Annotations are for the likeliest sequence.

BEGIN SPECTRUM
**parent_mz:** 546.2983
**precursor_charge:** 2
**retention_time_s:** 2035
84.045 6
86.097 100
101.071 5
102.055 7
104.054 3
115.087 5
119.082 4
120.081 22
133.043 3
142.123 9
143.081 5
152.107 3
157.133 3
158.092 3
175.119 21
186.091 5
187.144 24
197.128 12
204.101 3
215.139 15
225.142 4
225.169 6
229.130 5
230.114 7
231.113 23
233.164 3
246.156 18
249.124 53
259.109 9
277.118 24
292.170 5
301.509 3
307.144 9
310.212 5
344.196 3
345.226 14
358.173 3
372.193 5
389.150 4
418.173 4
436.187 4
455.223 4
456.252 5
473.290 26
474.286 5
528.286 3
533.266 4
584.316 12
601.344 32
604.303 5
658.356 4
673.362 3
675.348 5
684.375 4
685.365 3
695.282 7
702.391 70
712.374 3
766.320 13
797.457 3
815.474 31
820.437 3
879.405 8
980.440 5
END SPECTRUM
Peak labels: 175.119: y1 +R, 246.156: y2 +A, 345.226: y3 +V, 473.290: y4 +Q, 601.344: y5 +Q, 702.391: y6 +T, 815.474: y7 +L, 277.118: b2 +EF, 158.092: y1-17, 229.130: y2-17, 456.252: y4-17, 584.316: y5-17, 684.375: y6-18, 685.365: y6-17, 797.457: y7-18, 259.109: b2-18, 372.193: b3-18, 102.055: a1, 249.124: a2, 187.144: int LT-28, 197.128: int LT-18, 215.139: int LT, 230.114: int TQ, 358.173: int TQQ, 84.045: E-18 immonium, 86.097: L/I immonium, 101.071: Q immonium, 120.081: F immonium
Plausible peptides:
  EFLTQQVAR - 99%
Calculated mass: 1090.5771 Da | Mass error: +4.5 ppm | Explained intensity: 74% | Backbone bonds with an ion: 7 of 8 | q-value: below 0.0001

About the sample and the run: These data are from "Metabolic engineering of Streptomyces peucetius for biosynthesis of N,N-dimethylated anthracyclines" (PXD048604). Sample species: Streptomyces peucetius subsp. caesius. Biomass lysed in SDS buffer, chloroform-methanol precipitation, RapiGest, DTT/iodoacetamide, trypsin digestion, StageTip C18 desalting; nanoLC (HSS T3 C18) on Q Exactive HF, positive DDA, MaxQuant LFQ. Proteins were proteolysed with trypsin. For these measurements the instrument was Q Exactive HF and fragmentation was done by HCD.